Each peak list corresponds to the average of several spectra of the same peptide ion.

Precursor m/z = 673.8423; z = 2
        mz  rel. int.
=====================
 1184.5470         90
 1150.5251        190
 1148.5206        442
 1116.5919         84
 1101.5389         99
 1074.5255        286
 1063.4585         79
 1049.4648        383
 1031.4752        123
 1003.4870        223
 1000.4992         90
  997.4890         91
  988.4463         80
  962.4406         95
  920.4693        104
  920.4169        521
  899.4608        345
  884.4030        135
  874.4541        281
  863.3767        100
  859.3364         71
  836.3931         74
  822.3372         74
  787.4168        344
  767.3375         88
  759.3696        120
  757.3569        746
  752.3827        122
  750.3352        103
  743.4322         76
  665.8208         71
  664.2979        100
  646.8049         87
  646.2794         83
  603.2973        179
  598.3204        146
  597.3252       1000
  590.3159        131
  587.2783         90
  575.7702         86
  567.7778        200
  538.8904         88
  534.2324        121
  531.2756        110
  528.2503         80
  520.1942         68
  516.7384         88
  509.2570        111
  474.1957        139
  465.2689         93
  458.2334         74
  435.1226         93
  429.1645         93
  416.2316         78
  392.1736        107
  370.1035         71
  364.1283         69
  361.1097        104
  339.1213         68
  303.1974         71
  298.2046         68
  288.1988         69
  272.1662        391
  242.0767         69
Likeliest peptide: VVVEYC[Carbamidomethyl]PLDPR
Conf.: 0.99
Mods: carbamidomethylation on C6; Elemental formula: C60H95N15O18S; Order taken from the database: P7-D9, P10-R11
Peak assignments: 597.33: y5, 757.36: y6, 920.42: y7, 1148.52: y9, 272.17: y2, 1049.46: y8, 598.32: y5 M+1, 590.32: b5, 534.23: int YC[Carbamidomethyl]PL, 392.17: int VEY, 750.34: b6, 298.20: b3

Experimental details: The origin of the sample is Zea mays. The experiment used CID for fragmentation.